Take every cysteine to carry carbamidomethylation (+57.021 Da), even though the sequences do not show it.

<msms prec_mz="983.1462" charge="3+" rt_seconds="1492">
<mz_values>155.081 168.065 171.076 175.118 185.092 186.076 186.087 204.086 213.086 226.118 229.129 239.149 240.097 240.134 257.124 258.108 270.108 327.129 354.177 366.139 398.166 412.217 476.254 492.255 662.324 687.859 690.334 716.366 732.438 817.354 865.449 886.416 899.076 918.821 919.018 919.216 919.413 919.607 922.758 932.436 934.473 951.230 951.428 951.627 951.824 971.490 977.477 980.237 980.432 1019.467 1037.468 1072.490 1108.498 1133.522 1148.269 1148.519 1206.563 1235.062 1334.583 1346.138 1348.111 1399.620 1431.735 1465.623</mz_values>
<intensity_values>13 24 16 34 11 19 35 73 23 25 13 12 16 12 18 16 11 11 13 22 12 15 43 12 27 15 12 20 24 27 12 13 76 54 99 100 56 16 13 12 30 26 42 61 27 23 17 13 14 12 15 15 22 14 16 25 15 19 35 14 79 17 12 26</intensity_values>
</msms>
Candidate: KQPPPLAPQSPQGGVMGGSNSNQQQQMR (highly likely, 90%)
Modifications: none; Molecular formula: C121H199N41O41S2; Calculated mass: 2946.4189 Da; Precursor error: -0.7 ppm; Intensity explained: 14%; Bonds covered: 8 of 27; Precursor neutral mass: 2946.417 Da; Specificity: one end was not made by the enzyme
Interpreted peaks:
m/z 175.118: y(1)
m/z 239.149: b(2)-H2O
m/z 240.134: b(2)-NH3
m/z 690.334: y(5)
m/z 732.438: b(7)
m/z 932.436: y(7)
m/z 977.477: parent-NH3³⁺
m/z 1019.467: y(8)
m/z 1108.498: y(21)²⁺
m/z 1334.583: y(12)
m/z 1346.138: y(26)²⁺
m/z 1465.623: y(13)

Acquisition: For digestion, trypsin was used. Dissociation method: HCD.